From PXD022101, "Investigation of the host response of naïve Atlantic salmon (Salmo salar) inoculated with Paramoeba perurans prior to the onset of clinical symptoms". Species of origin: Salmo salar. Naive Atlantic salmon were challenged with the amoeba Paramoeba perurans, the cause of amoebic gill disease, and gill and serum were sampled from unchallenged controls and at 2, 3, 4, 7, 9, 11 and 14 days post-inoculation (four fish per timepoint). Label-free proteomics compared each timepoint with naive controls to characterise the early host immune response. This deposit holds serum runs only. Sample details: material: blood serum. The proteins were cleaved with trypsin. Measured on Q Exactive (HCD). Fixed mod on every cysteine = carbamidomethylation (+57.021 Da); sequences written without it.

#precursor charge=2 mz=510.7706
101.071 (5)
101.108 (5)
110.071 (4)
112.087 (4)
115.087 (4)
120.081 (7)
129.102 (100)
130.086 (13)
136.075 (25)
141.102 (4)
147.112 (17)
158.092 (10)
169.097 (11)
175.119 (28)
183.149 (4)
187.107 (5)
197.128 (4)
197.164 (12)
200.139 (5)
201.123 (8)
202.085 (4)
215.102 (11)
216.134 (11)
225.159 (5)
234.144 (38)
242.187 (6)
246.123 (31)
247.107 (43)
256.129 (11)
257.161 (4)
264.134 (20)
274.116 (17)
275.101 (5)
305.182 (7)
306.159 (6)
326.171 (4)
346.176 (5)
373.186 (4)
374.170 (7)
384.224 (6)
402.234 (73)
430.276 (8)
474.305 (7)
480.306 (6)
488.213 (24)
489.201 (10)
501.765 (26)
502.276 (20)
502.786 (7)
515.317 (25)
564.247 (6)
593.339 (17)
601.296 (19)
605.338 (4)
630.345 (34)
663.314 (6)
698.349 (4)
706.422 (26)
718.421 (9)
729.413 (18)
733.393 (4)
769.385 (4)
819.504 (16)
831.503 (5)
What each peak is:
147.112,y1 +K
234.144,y2 +S
305.182,y3 +A
402.234,y4 +P
515.317,y5 +L
630.345,y6 +D
729.413,y7 +V
129.102,y1-H2O
130.086,y1-NH3
216.134,y2-H2O
384.224,y4-H2O
274.116,b2-H2O
275.101,b2-NH3
373.186,b3-H2O
374.170,b3-NH3
488.213,b4-H2O
489.201,b4-NH3
601.296,b5-H2O
698.349,b6-H2O
769.385,b7-H2O
101.071,a1
264.134,a2
501.765,precursor-H2O^2
141.102,PA-CO internal
169.097,PA internal
187.107,VD-CO internal
215.102,VD internal
256.129,PAS internal
326.171,DLP internal
101.108,imm K
136.075,imm Y
Possible sequences:
* QYVDLPASK - 0.99
Elemental formula: C46H73N11O15 | Monoisotopic mass: 1019.5288 Da | Share of listed intensity explained: 63% | Bonds covered: 7 of 8 | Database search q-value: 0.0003